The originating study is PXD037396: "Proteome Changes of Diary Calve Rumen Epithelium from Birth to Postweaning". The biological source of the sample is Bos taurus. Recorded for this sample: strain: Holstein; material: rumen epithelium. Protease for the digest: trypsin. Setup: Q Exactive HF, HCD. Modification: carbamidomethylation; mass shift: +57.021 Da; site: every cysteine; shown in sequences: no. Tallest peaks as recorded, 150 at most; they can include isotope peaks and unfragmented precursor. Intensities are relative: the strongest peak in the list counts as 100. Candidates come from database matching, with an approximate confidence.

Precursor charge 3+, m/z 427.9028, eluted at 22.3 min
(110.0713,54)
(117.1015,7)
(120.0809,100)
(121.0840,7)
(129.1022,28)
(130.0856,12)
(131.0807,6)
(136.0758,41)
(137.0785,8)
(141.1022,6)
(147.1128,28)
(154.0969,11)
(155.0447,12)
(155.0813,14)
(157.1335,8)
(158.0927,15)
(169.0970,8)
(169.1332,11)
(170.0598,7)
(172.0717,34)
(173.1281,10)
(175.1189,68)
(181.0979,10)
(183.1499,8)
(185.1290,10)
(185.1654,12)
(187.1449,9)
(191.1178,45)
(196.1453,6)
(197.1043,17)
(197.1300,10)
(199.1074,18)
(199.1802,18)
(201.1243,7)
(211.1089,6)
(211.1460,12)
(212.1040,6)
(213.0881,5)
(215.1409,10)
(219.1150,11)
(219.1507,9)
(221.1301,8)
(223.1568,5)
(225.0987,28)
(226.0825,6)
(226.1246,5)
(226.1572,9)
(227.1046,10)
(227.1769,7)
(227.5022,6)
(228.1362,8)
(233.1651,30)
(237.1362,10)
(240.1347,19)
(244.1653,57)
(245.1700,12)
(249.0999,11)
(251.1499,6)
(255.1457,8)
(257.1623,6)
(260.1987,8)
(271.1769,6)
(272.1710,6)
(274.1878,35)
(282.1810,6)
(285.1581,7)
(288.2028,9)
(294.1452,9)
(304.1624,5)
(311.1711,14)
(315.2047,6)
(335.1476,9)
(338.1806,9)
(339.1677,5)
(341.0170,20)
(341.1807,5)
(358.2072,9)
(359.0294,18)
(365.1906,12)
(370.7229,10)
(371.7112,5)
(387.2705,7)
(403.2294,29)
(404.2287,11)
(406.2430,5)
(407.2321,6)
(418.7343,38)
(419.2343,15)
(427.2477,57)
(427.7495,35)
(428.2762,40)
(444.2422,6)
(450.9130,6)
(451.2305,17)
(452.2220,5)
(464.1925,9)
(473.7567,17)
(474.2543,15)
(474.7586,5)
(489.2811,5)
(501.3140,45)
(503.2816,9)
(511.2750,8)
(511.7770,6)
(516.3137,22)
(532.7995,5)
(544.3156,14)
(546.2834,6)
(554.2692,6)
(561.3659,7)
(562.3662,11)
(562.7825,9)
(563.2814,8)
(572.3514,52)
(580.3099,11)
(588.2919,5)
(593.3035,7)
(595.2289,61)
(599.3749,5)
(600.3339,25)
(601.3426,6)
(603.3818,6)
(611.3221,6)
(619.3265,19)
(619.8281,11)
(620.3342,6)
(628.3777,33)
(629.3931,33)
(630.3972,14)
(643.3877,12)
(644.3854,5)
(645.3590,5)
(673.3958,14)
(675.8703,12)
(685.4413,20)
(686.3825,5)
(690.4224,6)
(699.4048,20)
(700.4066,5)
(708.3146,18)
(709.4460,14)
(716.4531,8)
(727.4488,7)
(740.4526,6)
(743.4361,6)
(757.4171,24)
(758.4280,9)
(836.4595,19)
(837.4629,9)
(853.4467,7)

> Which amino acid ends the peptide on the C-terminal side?
Lysine, K.

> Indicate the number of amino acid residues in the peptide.
Its length is 11 residues.

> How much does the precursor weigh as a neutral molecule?
Multiplying (m/z − 1.00728) by 3 gives a neutral mass of 1280.687 Da.

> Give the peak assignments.
110.0713: imm H | 120.0809: imm F | 121.0840: imm F iso1 | 129.1022: y1-H2O | 130.0856: y1-NH3 | 147.1128: y1 | 191.1178: a2 | 219.1150: b2 | 244.1653: y2 | 245.1700: y2 iso1 | 341.1807: y3-NH3 | 358.2072: y3 | 365.1906: internal VQH | 418.7343: y7²⁺ | 419.2343: y7²⁺ iso1 | 473.7567: y8-H2O²⁺ | 474.2543: y8-H2O²⁺ iso1 | 474.7586: y8-H2O²⁺ iso2 | 600.3339: y5 | 601.3426: y5 iso1 | 699.4048: y6 | 700.4066: y6 iso1 | 836.4595: y7 | 837.4629: y7 iso1

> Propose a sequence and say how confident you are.
AFVQHVLENPK
Reliability: 99%

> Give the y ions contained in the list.
y1, y2, y3, y5, y6 and y7.